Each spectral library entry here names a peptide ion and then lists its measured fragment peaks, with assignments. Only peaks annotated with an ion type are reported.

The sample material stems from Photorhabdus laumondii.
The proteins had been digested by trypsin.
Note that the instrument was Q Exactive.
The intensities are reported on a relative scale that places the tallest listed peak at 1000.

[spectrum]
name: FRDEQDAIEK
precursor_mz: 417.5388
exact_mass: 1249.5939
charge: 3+
	{88.040, 134} [D immonium]
	{101.071, 220} [Q immonium]
	{102.055, 333} [E immonium]
	{120.081, 747} [F immonium]
	{129.103, 1000} [y1-H2O]
	{130.087, 415} [y1-NH3]
	{147.113, 702} [y1]
	{258.145, 483} [y2-H2O]
	{276.156, 388} [y2]
	{287.150, 149} [b2-NH3]
	{304.178, 132} [b2]
	{389.241, 310} [y3]
	{419.203, 188} [b3]
	{460.278, 291} [y4]
	{520.253, 170} [a4]
	{548.247, 313} [b4]
	{575.305, 324} [y5]
	{791.331, 131} [b6]
Match confidence: 0.99